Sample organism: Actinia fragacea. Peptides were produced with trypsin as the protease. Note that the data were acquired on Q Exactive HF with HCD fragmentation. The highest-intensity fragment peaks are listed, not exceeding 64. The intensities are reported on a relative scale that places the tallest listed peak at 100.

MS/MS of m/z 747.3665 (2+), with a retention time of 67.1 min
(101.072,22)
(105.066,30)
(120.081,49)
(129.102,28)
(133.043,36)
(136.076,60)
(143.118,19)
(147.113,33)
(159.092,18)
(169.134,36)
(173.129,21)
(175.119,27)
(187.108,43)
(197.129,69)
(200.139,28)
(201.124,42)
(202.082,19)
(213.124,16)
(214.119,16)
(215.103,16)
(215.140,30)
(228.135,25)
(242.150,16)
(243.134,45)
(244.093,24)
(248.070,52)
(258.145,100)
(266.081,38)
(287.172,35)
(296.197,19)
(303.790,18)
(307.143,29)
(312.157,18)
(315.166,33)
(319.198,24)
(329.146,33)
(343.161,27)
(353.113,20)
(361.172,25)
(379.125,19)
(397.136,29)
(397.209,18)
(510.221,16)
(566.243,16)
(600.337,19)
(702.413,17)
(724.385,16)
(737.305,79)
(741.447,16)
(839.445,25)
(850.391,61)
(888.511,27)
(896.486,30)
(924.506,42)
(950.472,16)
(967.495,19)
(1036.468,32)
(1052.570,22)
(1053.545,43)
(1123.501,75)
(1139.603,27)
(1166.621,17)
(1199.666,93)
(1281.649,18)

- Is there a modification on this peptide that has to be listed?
  Yes. What should be reported: carbamidomethylation on C12.

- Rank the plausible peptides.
  1) SGLISWLGNMQC(cam)K (confidence 99%)

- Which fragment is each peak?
  258.145 b3+; 737.305 y6+; 1123.501 y9+; 850.391 y7+; 133.043 imm(C(cam)); 147.113 y1+; 1036.468 y8+; 307.143 y2+; 129.102 y1-H2O+; 101.072 imm(Q); 159.092 imm(W); 566.243 y4+; 510.221 y8-NH3++

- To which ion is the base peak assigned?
  You are looking at b3+ at m/z 258.145, which corresponds to the first 3 residues (SGL), charge 1+.